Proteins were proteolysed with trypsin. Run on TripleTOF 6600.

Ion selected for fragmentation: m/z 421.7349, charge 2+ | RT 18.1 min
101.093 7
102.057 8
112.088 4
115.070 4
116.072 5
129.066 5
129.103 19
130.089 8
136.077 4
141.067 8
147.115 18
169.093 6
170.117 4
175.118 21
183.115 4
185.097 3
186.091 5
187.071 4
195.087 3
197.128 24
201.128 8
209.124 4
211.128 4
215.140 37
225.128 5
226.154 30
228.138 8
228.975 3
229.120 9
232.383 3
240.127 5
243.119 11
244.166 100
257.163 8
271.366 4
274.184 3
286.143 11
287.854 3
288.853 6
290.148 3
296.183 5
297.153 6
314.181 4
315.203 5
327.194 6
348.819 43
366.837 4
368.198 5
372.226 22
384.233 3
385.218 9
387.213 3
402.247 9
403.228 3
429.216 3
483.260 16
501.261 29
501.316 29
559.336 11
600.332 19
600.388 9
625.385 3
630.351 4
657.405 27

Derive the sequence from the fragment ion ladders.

The precursor appears at m/z 421.7349 with charge 2+; its neutral mass is 841.455 Da.

In the y series, reading runs from the C-terminus and begins at water plus a proton (19.018):
y1 147.115: +128.097 = K
y2 244.166: +97.051 = P
y3 315.203: +71.037 = A
y4 372.226: +57.023 = G
y5 501.261: +129.035 = E
y6 600.332: +99.071 = V
Remainder from the last y ion to MH+: 242.13 = perhaps E + L/I, or K + N (order unknown)

These singly charged ions give only part of the sequence: <242.13>VEGAPK.

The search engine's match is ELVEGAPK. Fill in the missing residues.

242.13 = EL (calculated 242.127)
Total: 841.455 Da calculated, 841.455 Da from the precursor.

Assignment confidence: almost certain
Marked peaks:
* 102.057 = a1
* 129.103 = y1-H2O
* 130.089 = y1-NH3
* 147.115 = y1
* 215.140 = a2
* 225.128 = b2-H2O
* 226.154 = y2-H2O
* 244.166 = y2
* 286.143 = VEG internal
* 315.203 = y3
* 372.226 = y4
* 483.260 = y5-H2O
* 501.261 = y5
* 600.332 = y6